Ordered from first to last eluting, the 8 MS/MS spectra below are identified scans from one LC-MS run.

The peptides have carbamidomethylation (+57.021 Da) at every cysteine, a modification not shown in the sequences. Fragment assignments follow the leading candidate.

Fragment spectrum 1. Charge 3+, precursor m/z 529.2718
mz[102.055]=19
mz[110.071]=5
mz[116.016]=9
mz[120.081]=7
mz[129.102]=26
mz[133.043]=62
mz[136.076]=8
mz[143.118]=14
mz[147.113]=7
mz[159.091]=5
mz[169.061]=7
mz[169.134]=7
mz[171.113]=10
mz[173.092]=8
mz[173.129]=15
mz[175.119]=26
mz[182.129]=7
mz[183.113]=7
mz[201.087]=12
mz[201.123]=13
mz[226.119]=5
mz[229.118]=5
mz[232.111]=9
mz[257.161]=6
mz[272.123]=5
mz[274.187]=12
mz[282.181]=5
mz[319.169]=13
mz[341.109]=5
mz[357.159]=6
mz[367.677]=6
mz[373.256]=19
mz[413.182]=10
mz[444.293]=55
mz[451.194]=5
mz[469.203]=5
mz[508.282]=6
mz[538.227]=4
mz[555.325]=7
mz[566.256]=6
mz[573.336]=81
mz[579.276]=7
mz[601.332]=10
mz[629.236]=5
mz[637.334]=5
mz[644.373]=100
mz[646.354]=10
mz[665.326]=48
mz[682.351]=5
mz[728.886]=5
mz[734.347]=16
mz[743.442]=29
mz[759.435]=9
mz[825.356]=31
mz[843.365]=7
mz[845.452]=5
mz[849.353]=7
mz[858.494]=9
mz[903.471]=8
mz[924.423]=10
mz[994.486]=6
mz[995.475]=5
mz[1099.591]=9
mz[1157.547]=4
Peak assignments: {"y1": 175.119, "y2": 274.187, "y3": 373.256, "y4": 444.293, "y5": 573.336, "y6": 644.373, "y7": 743.442, "y8": 903.471, "y10": 1099.591, "y14^2": 728.886, "b8": 843.365, "y2-NH3": 257.161, "y5-H2O": 555.325, "b2-H2O": 169.061, "b4-H2O": 341.109, "b5-H2O": 469.203, "b6-H2O": 566.256, "b7-H2O": 665.326, "b8-H2O": 825.356, "b8-H2O^2": 413.182, "b9-H2O": 924.423, "a1": 102.055, "int. VA-CO": 143.118, "int. VA": 171.113, "int. AE-CO": 173.092, "int. AE": 201.087, "int. AEA": 272.123, "int. PVC": 357.159, "imm C(cam)": 133.043}
Putative IDs: {"EGGDKPVCVAEAVVR": 0.99}
Matched intensity: 69% | Bonds covered: 10 of 14 | Precursor neutral mass: 1584.794 Da

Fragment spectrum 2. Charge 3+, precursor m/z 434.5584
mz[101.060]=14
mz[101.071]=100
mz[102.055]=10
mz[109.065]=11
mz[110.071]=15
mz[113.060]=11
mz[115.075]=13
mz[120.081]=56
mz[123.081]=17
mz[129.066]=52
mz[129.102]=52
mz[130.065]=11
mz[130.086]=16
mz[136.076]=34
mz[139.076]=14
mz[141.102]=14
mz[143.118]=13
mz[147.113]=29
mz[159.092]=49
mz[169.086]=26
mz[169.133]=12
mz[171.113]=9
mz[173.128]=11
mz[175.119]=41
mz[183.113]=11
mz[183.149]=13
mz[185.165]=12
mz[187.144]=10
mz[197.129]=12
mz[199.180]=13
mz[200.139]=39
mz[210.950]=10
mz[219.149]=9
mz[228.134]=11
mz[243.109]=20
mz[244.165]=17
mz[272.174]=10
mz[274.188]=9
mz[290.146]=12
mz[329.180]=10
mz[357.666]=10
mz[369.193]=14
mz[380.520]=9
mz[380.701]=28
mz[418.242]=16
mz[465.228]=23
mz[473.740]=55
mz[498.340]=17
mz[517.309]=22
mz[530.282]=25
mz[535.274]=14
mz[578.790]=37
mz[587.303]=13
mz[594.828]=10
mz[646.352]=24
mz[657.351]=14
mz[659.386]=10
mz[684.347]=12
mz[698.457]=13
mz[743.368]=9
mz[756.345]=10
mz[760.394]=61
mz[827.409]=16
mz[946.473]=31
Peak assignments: {"y1": 175.119, "y2": 290.146, "y3": 418.242, "y4": 517.309, "y5": 646.352, "y6": 760.394, "y6^2": 380.701, "y7": 946.473, "y7^2": 473.740, "y8^2": 530.282, "y9^2": 587.303, "b2": 129.066, "b3": 243.109, "y6-NH3": 743.368, "y7-NH3^2": 465.228, "y9-NH3^2": 578.790, "a2": 101.071, "int. NL-CO": 200.139, "int. NL": 228.134, "imm E": 102.055, "imm W": 159.092}
Putative IDs: {"GANLWNEVKDR": 0.99}
Matched intensity: 51% | Bonds covered: 9 of 10 | Precursor neutral mass: 1300.653 Da

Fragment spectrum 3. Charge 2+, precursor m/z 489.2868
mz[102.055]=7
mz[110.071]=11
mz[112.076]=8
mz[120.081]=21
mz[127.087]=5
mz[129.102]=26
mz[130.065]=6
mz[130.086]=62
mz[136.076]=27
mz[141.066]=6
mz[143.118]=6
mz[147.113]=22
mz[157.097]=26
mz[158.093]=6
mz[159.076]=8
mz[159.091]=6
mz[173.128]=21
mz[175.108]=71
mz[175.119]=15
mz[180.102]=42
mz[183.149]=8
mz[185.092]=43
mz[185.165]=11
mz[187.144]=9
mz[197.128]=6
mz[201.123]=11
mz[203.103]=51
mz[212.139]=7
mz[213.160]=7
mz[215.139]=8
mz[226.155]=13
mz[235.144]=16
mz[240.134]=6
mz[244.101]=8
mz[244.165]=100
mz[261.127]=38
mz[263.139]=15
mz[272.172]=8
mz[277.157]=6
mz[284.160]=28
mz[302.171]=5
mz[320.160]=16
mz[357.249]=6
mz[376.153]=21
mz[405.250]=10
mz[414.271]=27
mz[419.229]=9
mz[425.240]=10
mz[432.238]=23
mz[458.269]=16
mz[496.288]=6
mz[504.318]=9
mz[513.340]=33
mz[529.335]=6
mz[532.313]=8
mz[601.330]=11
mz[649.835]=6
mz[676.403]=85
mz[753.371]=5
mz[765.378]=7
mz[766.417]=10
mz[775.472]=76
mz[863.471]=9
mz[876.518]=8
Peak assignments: {"y1": 147.113, "y2": 244.165, "y3": 357.249, "y4": 414.271, "y5": 513.340, "y6": 676.403, "y7": 775.472, "y8": 876.518, "b2": 203.103, "b3": 302.171, "y1-H2O": 129.102, "y1-NH3": 130.086, "y2-H2O": 226.155, "b2-H2O": 185.092, "b3-H2O": 284.160, "a2": 175.108, "int. VG": 157.097, "int. TV-CO": 173.128, "int. TV": 201.123, "int. VY-CO": 235.144, "int. VY": 263.139, "int. YVG": 320.160, "int. VYVG": 419.229, "imm Y": 136.076}
Putative IDs: {"TTVYVGLPK": 0.99}
Matched intensity: 65% | Bonds covered: 8 of 8 | Precursor neutral mass: 976.559 Da

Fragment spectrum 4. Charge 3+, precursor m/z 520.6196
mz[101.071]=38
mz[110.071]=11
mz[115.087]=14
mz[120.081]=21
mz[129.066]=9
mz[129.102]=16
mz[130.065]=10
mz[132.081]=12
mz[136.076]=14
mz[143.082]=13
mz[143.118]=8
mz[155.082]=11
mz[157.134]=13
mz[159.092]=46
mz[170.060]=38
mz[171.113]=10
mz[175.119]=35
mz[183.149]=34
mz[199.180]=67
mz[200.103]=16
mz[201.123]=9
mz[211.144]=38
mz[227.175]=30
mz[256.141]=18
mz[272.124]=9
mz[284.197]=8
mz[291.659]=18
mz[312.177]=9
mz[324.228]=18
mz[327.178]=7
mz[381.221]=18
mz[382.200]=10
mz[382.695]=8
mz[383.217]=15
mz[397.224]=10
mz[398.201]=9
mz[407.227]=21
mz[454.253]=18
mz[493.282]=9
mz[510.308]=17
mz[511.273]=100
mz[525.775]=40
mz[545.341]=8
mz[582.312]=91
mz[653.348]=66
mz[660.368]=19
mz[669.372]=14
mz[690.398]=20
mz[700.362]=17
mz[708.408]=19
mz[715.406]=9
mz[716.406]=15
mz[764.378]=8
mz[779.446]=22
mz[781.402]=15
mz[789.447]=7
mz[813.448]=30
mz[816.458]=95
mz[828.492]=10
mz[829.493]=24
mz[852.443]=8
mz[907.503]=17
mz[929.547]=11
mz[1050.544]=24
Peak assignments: {"y1": 175.119, "y2": 312.177, "y3": 383.217, "y4": 454.253, "y5": 511.273, "y5^2": 256.141, "y6": 582.312, "y6^2": 291.659, "y7": 653.348, "y7^2": 327.178, "y8": 781.402, "y9": 852.443, "y11": 1050.544, "y11^2": 525.775, "b3": 397.224, "b4": 510.308, "b6": 708.408, "b7": 779.446, "b8": 907.503, "y8-NH3": 764.378, "y8-NH3^2": 382.695, "b6-H2O": 690.398, "int. AA-CO": 115.087, "int. AG": 129.066, "int. AA": 143.082, "int. PI-CO": 183.149, "int. IL-CO": 199.180, "int. AQ": 200.103, "int. PI": 211.144, "int. IL": 227.175, "int. PIL": 324.228, "int. PTAQ": 398.201, "imm Q": 101.071, "imm H": 110.071, "imm W": 159.092}
Putative IDs: {"WPILPTAQAAGAAHR": 0.99}
Matched intensity: 65% | Bonds covered: 11 of 14 | Organism: Streptomyces albidoflavus | Precursor neutral mass: 1558.837 Da

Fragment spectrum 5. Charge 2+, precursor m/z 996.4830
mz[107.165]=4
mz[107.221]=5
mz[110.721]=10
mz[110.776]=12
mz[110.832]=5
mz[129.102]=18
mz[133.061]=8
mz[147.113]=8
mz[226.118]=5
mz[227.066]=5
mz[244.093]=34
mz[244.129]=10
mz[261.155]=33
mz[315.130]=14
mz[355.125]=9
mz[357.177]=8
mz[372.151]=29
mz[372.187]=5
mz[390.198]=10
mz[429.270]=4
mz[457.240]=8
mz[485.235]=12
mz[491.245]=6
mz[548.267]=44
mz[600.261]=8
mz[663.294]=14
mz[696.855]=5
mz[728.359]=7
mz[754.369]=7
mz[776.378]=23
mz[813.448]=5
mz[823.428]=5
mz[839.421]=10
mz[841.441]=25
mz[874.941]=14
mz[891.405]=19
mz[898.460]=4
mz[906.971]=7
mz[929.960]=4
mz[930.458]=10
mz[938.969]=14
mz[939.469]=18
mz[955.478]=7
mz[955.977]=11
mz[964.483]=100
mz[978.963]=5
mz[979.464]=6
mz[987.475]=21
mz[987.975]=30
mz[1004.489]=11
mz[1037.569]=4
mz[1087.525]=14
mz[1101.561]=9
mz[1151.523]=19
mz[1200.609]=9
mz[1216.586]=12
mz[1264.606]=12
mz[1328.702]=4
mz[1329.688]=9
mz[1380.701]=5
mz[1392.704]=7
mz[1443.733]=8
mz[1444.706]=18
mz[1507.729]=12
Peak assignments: {"y1": 147.113, "y2": 261.155, "y3": 390.198, "y4": 491.245, "y5": 548.267, "y6": 663.294, "y7": 776.378, "y8": 891.405, "y9": 1004.489, "y10": 1151.523, "y11": 1264.606, "y12": 1392.704, "y12^2": 696.855, "y13": 1507.729, "y13^2": 754.369, "y15^2": 839.421, "y16^2": 874.941, "y17^2": 938.969, "b2": 244.093, "b3": 315.130, "b4": 372.151, "b5": 485.235, "b6": 600.261, "b7": 728.359, "b8": 841.441, "b10": 1101.561, "b11": 1216.586, "b13": 1444.706, "y1-H2O": 129.102, "y2-NH3": 244.129, "y3-H2O": 372.187, "y10-CH4SO": 1087.525, "y11-CH4SO": 1200.609, "y12-CH4SO": 1328.702, "y13-CH4SO": 1443.733, "y17-CH4SO^2": 906.971, "y17-H2O^2": 929.960, "y17-NH3^2": 930.458, "b2-NH3": 227.066, "b4-NH3": 355.125, "b8-H2O": 823.428, "b10-CH4SO": 1037.569, "b13-CH4SO": 1380.701, "a5": 457.240, "a8": 813.448, "p-CH4SO^2": 964.483, "p-H2O^2": 987.475, "p-NH3^2": 987.975, "int. AGID": 357.177, "y17^2 13C": 939.469}
Putative IDs: {"DQAGIDKIM(ox)IDLDGTENK": 0.99}
Matched intensity: 89% | Bonds covered: 17 of 17 | Precursor neutral mass: 1990.951 Da

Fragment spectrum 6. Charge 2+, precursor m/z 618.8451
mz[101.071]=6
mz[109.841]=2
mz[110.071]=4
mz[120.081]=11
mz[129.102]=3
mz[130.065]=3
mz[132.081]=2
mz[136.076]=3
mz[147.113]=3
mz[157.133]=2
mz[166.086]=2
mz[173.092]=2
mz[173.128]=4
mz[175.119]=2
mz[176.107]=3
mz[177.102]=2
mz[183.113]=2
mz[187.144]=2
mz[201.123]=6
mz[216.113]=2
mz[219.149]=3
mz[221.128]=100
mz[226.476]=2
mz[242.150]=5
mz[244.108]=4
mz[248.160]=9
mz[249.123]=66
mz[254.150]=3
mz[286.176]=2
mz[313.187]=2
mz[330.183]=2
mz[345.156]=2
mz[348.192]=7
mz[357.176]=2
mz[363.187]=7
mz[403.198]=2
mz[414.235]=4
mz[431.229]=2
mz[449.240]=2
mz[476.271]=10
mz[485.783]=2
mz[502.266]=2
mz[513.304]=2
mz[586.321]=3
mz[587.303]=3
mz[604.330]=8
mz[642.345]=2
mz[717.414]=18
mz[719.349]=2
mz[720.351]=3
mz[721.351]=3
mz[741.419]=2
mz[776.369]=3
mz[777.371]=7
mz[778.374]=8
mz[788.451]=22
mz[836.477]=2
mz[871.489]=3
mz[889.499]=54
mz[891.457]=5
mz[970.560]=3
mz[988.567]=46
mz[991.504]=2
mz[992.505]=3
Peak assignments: {"y1": 147.113, "y2": 248.160, "y3": 363.187, "y4": 476.271, "y5": 604.330, "y6": 717.414, "y7": 788.451, "y8": 889.499, "y9": 988.567, "b2": 249.123, "b3": 348.192, "b4": 449.240, "y1-H2O": 129.102, "y5-H2O": 586.321, "y5-NH3": 587.303, "y8-H2O": 871.489, "y9-H2O": 970.560, "y9-H2O^2": 485.783, "b3-H2O": 330.183, "b4-H2O": 431.229, "b5-H2O": 502.266, "a2": 221.128, "int. TA": 173.092, "int. VT-CO": 173.128, "int. VT-H2O": 183.113, "int. VT": 201.123, "int. LQ": 242.150, "int. TAL": 286.176, "int. ALQ": 313.187, "int. QLD": 357.176, "int. TALQ": 414.235, "imm Q": 101.071, "imm F": 120.081}
Putative IDs: {"TFVTALQLDTK": 0.99}
Matched intensity: 83% | Bonds covered: 9 of 10 | Organism: Streptomyces albidoflavus | Precursor neutral mass: 1235.676 Da

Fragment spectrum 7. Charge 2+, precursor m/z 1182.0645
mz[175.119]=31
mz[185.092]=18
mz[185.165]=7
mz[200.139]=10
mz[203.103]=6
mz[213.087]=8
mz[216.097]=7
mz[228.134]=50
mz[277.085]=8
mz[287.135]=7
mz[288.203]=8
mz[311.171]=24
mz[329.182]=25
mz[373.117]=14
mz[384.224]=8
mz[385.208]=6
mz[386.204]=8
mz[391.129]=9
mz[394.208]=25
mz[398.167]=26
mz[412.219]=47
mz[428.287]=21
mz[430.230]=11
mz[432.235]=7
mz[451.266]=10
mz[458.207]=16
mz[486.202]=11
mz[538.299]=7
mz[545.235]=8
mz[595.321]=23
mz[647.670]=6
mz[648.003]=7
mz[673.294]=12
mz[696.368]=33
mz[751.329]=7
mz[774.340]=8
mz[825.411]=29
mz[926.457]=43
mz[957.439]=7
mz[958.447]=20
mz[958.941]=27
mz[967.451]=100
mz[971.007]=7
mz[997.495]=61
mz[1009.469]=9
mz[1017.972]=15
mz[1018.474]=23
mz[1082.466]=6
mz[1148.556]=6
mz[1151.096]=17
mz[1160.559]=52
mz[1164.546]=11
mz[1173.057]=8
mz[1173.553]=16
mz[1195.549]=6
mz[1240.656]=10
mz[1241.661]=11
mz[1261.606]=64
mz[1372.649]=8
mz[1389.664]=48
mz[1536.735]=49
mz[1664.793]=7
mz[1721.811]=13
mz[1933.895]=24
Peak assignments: {"y1": 175.119, "y2": 288.203, "y3": 451.266, "y4": 538.299, "y5": 595.321, "y6": 696.368, "y7": 825.411, "y8": 926.457, "y9": 997.495, "y10": 1160.559, "y11": 1261.606, "y12": 1389.664, "y13": 1536.735, "y14": 1664.793, "y15": 1721.811, "y17": 1933.895, "y17^2": 967.451, "y18^2": 1017.972, "b2": 228.134, "b3": 329.182, "b4": 430.230, "y12-NH3": 1372.649, "y17-H2O^2": 958.447, "y17-NH3^2": 958.941, "y18-NH3^2": 1009.469, "b3-H2O": 311.171, "b4-H2O": 412.219, "b9-NH3": 957.439, "a2": 200.139, "p-H2O^2": 1173.057, "p-NH3^2": 1173.553, "int. PD-CO": 185.092, "int. TT": 203.103, "int. PD": 213.087, "int. NT": 216.097, "int. PDGQ": 398.167, "int. PDGQF": 545.235, "int. PDGQFQ": 673.294, "y18^2 13C": 1018.474}
Putative IDs: {"LNTTPDGQFQTYATETGSYIR": 0.99}
Matched intensity: 80% | Bonds covered: 18 of 20 | Organism: Streptomyces albidoflavus | Precursor neutral mass: 2362.114 Da

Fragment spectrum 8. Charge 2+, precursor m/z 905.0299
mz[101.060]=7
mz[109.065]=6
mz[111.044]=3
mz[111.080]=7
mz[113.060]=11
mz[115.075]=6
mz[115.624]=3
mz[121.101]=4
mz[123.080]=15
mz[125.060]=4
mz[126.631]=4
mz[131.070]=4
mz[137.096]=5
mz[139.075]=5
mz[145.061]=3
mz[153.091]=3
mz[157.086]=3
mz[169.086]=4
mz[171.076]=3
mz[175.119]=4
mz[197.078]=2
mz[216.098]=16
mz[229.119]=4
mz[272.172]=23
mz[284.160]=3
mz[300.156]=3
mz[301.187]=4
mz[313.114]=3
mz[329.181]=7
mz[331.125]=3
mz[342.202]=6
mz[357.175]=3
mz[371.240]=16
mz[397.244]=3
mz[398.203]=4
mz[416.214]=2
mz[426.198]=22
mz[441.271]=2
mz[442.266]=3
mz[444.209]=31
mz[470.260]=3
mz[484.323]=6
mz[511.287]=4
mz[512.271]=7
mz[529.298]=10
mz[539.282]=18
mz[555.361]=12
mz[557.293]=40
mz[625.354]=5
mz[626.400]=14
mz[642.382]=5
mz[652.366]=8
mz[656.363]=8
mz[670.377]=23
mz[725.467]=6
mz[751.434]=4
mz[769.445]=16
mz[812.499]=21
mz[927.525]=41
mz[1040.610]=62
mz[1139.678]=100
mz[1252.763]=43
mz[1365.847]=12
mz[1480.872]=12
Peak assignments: {"y1": 175.119, "y2": 272.172, "y3": 371.240, "y4": 484.323, "y5": 555.361, "y6": 626.400, "y7": 725.467, "y8": 812.499, "y9": 927.525, "y10": 1040.610, "y11": 1139.678, "y12": 1252.763, "y13": 1365.847, "y14": 1480.872, "b2": 145.061, "b3": 216.098, "b4": 329.181, "b5": 444.209, "b6": 557.293, "b7": 670.377, "b8": 769.445, "b5-H2O": 426.198, "b6-H2O": 539.282, "b7-H2O": 652.366, "b8-H2O": 751.434, "a4": 301.187, "a5": 416.214, "a6": 529.298, "a7": 642.382, "int. LD": 229.119, "int. ALD": 300.156, "int. LDL": 342.202, "int. GALD": 357.175, "int. DLIV": 441.271}
Putative IDs: {"SGALDLIVIDSVAALVPR": 0.99}
Matched intensity: 80% | Bonds covered: 16 of 17 | Organism: Streptomyces albidoflavus | Precursor neutral mass: 1808.045 Da

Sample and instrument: The digest was prepared with trypsin. Note that the data were acquired on Orbitrap Exploris 480 with HCD fragmentation.